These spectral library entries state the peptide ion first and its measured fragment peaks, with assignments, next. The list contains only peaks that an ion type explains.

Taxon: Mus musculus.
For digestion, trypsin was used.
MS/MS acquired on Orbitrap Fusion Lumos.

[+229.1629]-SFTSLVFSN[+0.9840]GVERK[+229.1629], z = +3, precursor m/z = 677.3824
102.055 <7> imm E
120.081 <21> imm F
230.170 <56> cleaved tag
266.692 <9> y2(2+)
317.202 <9> b1
376.276 <26> y1
409.258 <100> y5(2+)
464.269 <10> b2
466.772 <18> y6(2+)
652.351 <18> b4
765.435 <23> b5
817.510 <13> y5
864.503 <23> b6
1166.636 <7> y8
1213.631 <16> b9
1214.633 <18> b9 13C
Confidence in the match: 0.99

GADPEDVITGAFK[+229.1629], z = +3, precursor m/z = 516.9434
101.071 <21> a2
102.055 <5> imm E
120.081 <42> imm F
159.076 <11> int(TG)
199.108 <6> int(PE-CO)
227.103 <11> int(PE)
230.114 <7> int(TGA)
230.170 <29> cleaved tag
244.093 <12> b3
262.176 <14> y2(2+)
342.130 <61> int(DPE)
376.276 <100> y1
441.198 <27> int(PEDV)
457.157 <13> int(DPED)
523.344 <100> y2
554.282 <6> int(PEDVI)
567.204 <5> b6-H2O
585.215 <6> b6
594.381 <21> y3
651.403 <54> y4
666.274 <6> b7-H2O
684.284 <16> b7
752.450 <42> y5
865.532 <11> y6
Confidence in the match: 0.99